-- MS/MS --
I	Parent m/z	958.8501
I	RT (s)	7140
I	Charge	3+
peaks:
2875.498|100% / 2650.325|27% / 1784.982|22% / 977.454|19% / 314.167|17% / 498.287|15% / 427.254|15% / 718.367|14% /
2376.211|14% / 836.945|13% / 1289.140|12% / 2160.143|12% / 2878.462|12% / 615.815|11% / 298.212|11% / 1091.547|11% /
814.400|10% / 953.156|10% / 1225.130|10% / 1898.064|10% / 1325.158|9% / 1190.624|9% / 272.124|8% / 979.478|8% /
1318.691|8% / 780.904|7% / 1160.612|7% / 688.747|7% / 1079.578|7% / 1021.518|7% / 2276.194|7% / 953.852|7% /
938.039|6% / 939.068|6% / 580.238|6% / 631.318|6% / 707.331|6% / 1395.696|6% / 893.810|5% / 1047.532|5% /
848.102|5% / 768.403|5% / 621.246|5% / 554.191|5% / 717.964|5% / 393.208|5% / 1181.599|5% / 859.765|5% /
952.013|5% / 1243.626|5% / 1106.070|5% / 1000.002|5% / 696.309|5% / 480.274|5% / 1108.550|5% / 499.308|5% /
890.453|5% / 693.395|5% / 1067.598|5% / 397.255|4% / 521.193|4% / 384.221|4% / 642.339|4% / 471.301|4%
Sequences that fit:
  LLAEAGYTADKPLTINLLYNTSDLHK (prob. 0.90)
Mods: none | Formula: C130H208N32O41 | Calculated mass: 2873.5175 Da | Error: +3.8 ppm | Explained intensity: 35% | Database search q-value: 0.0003 | Protein match: Periplasmic oligopeptide-binding protein OppA (oppA, P23843) | Taxon: Escherichia coli | Neutral mass: 2873.528 Da | Order taken from the database: L1-A3, T8-A9, D10-P12, L13-L17, N20-T21, S22-D23, L24-K26
Annotation: 272.124 int AEA, 298.212 b3, 314.167 int LAE, 397.255 y3, 427.254 b4, 480.274 b5-H2O, 498.287 b5, 615.815 b12++, 718.367 b7, 814.400 y7, 859.765 y23+++, 890.453 b9, 953.156 prec-NH3+++, 977.454 y8, 1079.578 b20-NH3++, 1160.612 y20++, 1289.140 y23++, 1784.982 b17, 1898.064 b18, 2276.194 b21

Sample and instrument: The sample originates from Escherichia coli. Sample details: run type: fraction series; extract: tryptic digest, SCX StageTip fractionation; fraction: SCX fraction 1. Digestion enzyme: trypsin. Instrument for these spectra: timsTOF Pro.